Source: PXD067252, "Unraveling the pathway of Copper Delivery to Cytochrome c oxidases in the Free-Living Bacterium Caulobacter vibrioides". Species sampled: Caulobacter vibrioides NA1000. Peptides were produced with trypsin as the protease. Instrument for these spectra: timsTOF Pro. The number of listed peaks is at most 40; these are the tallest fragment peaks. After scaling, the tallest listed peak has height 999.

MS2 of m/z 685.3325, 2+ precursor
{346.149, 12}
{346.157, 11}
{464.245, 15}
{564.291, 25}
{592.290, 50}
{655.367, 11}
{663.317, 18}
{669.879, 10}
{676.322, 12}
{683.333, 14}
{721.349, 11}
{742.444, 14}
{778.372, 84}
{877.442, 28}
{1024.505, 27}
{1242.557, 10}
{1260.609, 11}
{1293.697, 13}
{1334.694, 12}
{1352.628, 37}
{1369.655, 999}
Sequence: KGC[Carbamidomethyl]FVGQETTSR - 0.90
PTMs: carbamidomethylation on C3 | Elemental formula: C56H92N18O20S | Monoisotopic mass: 1368.6456 Da | Share of listed intensity explained: 87% | Backbone bonds with an ion: 5 of 11 | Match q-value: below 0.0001 | Source protein: Aminomethyltransferase family protein (CCNA_00389, A0A0H3C3H4) | Residues: 177-188 | Precursor neutral mass: 1368.650 Da | Residues the ladder does not order: K1-C3, Q7-E8, T9-R12
Ion assignments:
* 346.157 = b3
* 464.245 = y4
* 592.290 = b5
* 676.322 = precursor-18^2+
* 721.349 = y6
* 778.372 = y7
* 877.442 = y8
* 1024.505 = y9
* 1369.655 = precursor